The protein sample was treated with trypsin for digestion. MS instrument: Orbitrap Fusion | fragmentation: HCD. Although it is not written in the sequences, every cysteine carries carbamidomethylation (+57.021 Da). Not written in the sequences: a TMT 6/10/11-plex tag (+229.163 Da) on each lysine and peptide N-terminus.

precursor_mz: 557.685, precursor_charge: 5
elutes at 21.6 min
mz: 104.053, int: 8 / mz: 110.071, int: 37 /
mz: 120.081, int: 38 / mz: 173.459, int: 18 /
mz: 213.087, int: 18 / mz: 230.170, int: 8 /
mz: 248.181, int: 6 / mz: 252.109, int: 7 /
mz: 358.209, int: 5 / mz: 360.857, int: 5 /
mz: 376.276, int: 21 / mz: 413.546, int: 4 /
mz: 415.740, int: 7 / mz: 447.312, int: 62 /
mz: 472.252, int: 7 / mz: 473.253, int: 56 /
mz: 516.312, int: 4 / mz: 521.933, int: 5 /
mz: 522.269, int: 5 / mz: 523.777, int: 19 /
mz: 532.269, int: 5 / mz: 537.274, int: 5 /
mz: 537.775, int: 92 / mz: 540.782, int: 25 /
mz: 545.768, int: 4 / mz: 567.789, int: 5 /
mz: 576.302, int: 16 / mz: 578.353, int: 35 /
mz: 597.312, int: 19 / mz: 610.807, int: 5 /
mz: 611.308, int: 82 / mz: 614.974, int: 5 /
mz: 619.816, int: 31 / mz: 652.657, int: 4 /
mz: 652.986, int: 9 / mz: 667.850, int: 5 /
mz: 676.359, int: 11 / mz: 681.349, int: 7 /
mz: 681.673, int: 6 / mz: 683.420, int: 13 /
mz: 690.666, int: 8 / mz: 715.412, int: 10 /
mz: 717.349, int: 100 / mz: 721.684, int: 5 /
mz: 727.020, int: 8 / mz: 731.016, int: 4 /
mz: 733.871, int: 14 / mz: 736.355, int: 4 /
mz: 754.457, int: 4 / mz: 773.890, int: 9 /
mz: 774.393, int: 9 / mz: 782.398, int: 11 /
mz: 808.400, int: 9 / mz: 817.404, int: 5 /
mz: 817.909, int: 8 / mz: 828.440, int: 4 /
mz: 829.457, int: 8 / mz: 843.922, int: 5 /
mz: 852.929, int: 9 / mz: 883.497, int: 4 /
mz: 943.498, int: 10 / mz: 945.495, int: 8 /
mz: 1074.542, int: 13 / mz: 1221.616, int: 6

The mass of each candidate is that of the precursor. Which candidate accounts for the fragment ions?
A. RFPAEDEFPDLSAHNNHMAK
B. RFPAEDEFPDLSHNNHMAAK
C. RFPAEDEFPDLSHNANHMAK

The peptide is RFPAEDEFPDLSAHNNHMAK (A).

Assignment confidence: near certain, 99%
Identified fragments:
104.053: imm(M)
110.071: imm(H)
120.081: imm(F)
213.087: int. PD
230.170: tag ion
252.109: int. HN
358.209: y4(2+)
360.857: y7(3+)
376.276: y1
413.546: y9(3+)
415.740: b5(2+)
447.312: y2
472.252: y6(2+)
473.253: b6(2+)
516.312: b2-17
521.933: y12(3+)
522.269: y12(3+) iso1
532.269: y7-17(2+)
537.775: b7(2+)
540.782: y7(2+)
567.789: y8-17(2+)
576.302: y8(2+)
578.353: y3
610.807: y9-18(2+)
611.308: b8(2+)
619.816: y9(2+)
652.657: b15(3+)
652.986: b15(3+) iso1
667.850: y10-17(2+)
676.359: y10(2+)
683.420: b4-18
690.666: b16(3+)
715.412: y4
717.349: b10(2+)
733.871: y11(2+)
736.355: b17(3+)
773.890: b11(2+)
774.393: b11(2+) iso1
782.398: y12(2+)
808.400: b12-18(2+)
817.404: b12(2+)
817.909: b12(2+) iso1
829.457: y5
843.922: b13-18(2+)
852.929: b13(2+)
943.498: y6
945.495: b6
1074.542: b7
1221.616: b8